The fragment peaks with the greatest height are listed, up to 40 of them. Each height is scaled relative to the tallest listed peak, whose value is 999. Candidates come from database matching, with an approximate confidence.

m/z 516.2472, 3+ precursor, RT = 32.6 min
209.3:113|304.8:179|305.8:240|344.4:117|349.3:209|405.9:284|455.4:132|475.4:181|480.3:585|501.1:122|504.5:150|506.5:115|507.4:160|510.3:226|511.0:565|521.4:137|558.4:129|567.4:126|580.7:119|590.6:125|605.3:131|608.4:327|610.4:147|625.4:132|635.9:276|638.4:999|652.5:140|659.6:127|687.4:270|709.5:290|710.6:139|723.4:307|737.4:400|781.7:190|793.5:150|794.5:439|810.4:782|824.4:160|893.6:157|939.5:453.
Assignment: SRSSGYVSDKMSSR
Confidence: high
Mods: none
Elemental formula: C61H103N21O24S
Error: -0.5 ppm
Matched intensity: 55%
Protein match: Protein bassoon isoform X1 (BSN, A0ABM5FKL8)
Position in protein: 3511-3524
Observed mass: 1545.720 Da
Order not fixed by the main ion series: S1-R2, S3-G5, S12-R14
Fragment annotation: 638.4 [b6] | 810.4 [y7] | 480.3 [y4] | 939.5 [b9] | 737.4 [b7] | 608.4 [y5] | 723.4 [y6] | 405.9 [y7 2+] | 510.3 [precursor-H2O 3+] | 349.3 [y3] | 475.4 [b5] | 304.8 [y5 2+] | 824.4 [b8] | 793.5 [y7-NH3] | 652.5 [y12 2+] | 455.4 [y8 2+]

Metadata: Origin (species): Pogona vitticeps. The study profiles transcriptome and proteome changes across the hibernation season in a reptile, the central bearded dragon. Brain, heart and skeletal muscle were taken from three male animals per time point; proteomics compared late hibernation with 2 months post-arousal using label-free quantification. Proteins were subjected to digestion with trypsin. Tandem mass spectra were obtained on Orbitrap Fusion Lumos. Low-resolution MS/MS; allow 0.5 m/z on fragment masses.